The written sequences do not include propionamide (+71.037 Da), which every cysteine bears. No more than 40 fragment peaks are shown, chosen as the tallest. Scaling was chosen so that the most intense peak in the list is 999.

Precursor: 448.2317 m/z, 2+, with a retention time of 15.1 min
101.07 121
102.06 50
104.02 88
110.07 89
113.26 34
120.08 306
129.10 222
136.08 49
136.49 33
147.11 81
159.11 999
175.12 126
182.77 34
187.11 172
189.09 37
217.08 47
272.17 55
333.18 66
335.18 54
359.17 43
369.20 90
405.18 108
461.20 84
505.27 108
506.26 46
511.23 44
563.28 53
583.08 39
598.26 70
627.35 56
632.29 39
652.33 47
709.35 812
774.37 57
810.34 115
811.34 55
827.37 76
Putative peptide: SVGFTAGEK (99%)
Chemical formula: C39H62N10O14
Calculated monoisotopic mass: 894.4447 Da
Explained intensity: 63%
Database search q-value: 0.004
Source protein: NADPH-dependent glutamate synthase beta chain (SAMN02745219_00786, A0A1M6CWT1)
Location: 827-835
Measured neutral mass: 894.449 Da
Cleavage: one end was not made by the enzyme
Order not fixed by the main ion series: S1-V2, T5-A6, G7-E8
Marked peaks:
a2: 159.11
y7: 709.35
Imm-F: 120.08
y1-H2O: 129.10
b2: 187.11
y5: 505.27
y1: 147.11
y3: 333.18
b6: 563.28
Imm-E: 102.06
y6: 652.33

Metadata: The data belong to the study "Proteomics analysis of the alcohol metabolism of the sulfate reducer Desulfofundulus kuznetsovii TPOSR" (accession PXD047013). The sample was prepared from Desulfofundulus sp. TPOSR. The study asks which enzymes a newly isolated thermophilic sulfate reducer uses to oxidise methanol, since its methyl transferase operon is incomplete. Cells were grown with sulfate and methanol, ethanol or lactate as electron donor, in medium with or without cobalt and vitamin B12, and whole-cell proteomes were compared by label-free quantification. Sample conditions: strain: TPOSR (DSM 110707); genome: GCF_011393055.1; material: cells; treatment: lactate (20 mM) as electron donor; time: mid-exponential phase. The digesting enzyme was trypsin. Instrument: Orbitrap Exploris 480, HCD.